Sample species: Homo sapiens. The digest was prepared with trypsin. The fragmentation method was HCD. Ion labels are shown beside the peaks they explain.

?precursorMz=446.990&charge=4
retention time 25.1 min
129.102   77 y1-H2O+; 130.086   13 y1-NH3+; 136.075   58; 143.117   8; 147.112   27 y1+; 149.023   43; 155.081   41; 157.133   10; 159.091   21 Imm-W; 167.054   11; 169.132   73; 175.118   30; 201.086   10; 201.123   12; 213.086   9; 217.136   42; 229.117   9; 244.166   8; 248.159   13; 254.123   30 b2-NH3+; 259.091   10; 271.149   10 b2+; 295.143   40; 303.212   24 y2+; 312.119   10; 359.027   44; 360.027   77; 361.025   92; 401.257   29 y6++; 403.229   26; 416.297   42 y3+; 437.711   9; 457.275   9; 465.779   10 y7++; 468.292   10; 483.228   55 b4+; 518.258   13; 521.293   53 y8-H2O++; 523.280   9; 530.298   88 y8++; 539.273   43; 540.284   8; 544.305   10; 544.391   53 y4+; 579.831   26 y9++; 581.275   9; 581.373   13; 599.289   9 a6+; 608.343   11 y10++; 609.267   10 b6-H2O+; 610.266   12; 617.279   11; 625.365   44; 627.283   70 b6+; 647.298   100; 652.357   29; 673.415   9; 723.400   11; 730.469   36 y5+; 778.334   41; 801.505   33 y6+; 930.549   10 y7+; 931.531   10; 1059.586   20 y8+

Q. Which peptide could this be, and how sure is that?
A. NRPDSGVEEAWKIRK
Certainty: 99%
Could also be: none

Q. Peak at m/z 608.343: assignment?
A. Assignment for m/z 608.343: y10++, i.e. the last 10 residues (GVEEAWKIRK), charge 2+.

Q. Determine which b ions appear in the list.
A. b2, b4 and b6.

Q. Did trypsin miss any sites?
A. Yes; the enzyme missed 2, after K12 and R14.